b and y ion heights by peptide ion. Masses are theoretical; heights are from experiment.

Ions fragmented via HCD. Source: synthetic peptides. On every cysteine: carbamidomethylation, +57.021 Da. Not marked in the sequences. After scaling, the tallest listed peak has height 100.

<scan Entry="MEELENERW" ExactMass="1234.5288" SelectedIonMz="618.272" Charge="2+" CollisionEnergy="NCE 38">
<mz_array>205.097 261.090 361.198 390.133 490.241 503.217 604.284 733.326 846.410 975.453 1104.496</mz_array>
<intensity_array>7 83 25 32 11 1 56 75 78 100 48</intensity_array>
<ann>"y1" "b2" "y2" "b3" "y3" "b4" "y4" "y5" "y6" "y7" "y8"</ann>
</scan>

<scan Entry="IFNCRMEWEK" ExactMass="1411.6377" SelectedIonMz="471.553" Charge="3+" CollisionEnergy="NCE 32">
<mz_array>147.113 261.160 276.155 462.235 519.728 576.750 591.277 650.284 722.318 1038.450 1152.492</mz_array>
<intensity_array>26 4 10 18 7 56 2 100 3 4 1</intensity_array>
<ann>"y1" "b2" "y2" "y3" "y7^2" "y8^2" "y4" "y9^2" "y5" "y7" "y8"</ann>
</scan>

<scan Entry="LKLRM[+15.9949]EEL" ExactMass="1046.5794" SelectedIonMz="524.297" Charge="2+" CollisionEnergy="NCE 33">
<mz_array>132.102 242.186 261.145 329.707 355.270 394.228 458.750 467.755 511.371 537.222 658.407 693.324 787.449 806.408 916.492 934.503</mz_array>
<intensity_array>22 19 2 2 6 13 60 82 6 2 3 25 13 100 19 23</intensity_array>
<ann>"y1" "b2" "y2" "b5^2" "b3" "b6^2" "b7^2" "y7^2" "b4" "y4" "b5" "y5" "b6" "y6" "b7" "y7"</ann>
</scan>